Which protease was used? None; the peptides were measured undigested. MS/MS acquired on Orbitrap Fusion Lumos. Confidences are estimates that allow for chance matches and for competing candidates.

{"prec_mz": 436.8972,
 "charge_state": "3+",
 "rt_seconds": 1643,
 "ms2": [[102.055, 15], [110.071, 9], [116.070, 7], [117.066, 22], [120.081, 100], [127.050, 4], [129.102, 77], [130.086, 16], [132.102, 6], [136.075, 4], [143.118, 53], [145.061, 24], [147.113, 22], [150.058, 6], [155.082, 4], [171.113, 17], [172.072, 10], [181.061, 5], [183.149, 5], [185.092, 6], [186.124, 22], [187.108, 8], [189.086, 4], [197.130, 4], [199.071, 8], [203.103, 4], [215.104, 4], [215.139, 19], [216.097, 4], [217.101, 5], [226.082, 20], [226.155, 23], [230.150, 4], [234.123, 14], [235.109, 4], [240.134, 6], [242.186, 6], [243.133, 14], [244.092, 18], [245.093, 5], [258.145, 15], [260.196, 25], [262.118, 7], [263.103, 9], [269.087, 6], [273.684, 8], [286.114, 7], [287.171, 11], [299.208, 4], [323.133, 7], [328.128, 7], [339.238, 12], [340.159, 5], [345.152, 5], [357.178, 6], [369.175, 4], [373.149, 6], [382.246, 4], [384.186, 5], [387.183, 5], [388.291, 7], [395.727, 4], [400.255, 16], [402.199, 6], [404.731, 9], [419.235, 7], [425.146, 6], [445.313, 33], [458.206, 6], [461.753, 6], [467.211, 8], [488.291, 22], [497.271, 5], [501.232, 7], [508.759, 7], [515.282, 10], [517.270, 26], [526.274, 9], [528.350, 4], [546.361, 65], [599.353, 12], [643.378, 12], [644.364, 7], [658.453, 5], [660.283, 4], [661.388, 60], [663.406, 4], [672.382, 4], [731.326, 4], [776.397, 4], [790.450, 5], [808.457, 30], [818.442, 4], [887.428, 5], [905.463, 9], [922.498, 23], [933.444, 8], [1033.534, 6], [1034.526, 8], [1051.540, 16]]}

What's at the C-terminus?
Lysine, i.e. K.

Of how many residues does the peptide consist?
Its length is 12 residues.

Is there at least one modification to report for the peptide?
No modification to report.

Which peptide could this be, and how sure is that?
SGIENFDTGKLK [99%]

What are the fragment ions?
120.081 -> imm F; 129.102 -> y1-H2O; 546.361 -> y5; 661.388 -> y6; 143.118 -> int GI-CO; 445.313 -> y4; 808.457 -> y7; 517.270 -> y9-H2O^2; 260.196 -> y2; 145.061 -> b2; 922.498 -> y8; 117.066 -> a2; 186.124 -> int GK; 147.113 -> y1; 226.082 -> int EN-H2O; 215.139 -> int IE-CO; 244.092 -> int EN; 171.113 -> int GI; 130.086 -> y1-NH3; 1051.540 -> y9; 400.255 -> int TGKL; 258.145 -> b3; 102.055 -> imm E; 234.123 -> int NF-CO; 243.133 -> int IE; 643.378 -> y6-H2O; 287.171 -> int TGK; 263.103 -> int FD; 526.274 -> y9^2; 404.731 -> y7^2; 273.684 -> y5^2; 644.364 -> y6-NH3; 501.232 -> b5; 388.291 -> y3; 262.118 -> int NF; 357.178 -> int IEN; 402.199 -> int DTGK; 240.134 -> b3-H2O; 1033.534 -> y9-H2O; 242.186 -> y2-H2O; 461.753 -> y8^2; 387.183 -> b4; 790.450 -> y7-H2O; 528.350 -> y5-H2O; 127.050 -> b2-H2O; 395.727 -> y7-H2O^2; 369.175 -> b4-H2O; 299.208 -> int GKL; 235.109 -> int FD-CO; 230.150 -> a3; 216.097 -> int EN-CO

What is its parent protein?
Thymosin beta (LOC103524312, A0A1S4ES95), residues 74 to 85.

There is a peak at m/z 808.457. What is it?
m/z 808.457 represents y7, namely the last 7 residues (FDTGKLK), charge 1+.